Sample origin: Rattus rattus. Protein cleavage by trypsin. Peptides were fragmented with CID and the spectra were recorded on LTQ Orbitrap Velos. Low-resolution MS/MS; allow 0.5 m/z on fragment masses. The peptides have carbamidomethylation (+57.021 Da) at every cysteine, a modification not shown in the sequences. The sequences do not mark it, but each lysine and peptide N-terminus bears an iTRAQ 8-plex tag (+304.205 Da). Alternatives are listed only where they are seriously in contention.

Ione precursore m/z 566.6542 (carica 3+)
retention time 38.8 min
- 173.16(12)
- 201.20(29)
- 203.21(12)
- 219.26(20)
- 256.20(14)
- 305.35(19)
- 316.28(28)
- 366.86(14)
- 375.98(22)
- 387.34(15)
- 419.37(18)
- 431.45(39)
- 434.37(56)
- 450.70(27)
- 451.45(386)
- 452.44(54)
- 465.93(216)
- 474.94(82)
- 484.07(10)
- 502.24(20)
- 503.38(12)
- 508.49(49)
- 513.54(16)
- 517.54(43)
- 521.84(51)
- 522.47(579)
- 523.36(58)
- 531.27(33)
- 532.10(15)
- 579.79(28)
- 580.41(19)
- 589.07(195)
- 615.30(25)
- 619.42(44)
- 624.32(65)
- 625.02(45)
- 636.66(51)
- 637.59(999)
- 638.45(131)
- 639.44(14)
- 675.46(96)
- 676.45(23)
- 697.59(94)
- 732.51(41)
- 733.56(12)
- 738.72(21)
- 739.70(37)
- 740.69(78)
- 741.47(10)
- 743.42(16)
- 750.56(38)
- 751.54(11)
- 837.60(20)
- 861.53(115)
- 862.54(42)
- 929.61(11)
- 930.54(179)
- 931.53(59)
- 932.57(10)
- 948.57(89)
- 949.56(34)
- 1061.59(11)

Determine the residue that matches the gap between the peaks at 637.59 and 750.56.
Observed difference: 112.97. Matching residue: leucine or isoleucine (L/I). Residue mass: 113.08.

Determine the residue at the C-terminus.
Lysine (K)

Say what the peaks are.
375.98 y(4)^2+ | 431.45 b(5)^2+ | 451.45 y(1) | 452.44 y(1) 13C | 465.93 b(6)-H2O^2+ | 474.94 b(6)^2+ or y(6)-H2O^2+ | 522.47 y(2) | 523.36 y(2) 13C | 589.07 b(8)^2+ | 619.42 y(3)-H2O | 637.59 y(3) | 638.45 y(3) 13C | 675.46 b(3) | 676.45 b(3) 13C | 750.56 y(4) | 751.54 y(4) 13C | 837.60 y(5) | 861.53 b(5) | 862.54 b(5) 13C | 930.54 b(6)-H2O | 948.57 b(6) | 949.56 b(6) 13C

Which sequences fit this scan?
EQLGESIDAK
P(correct): 99%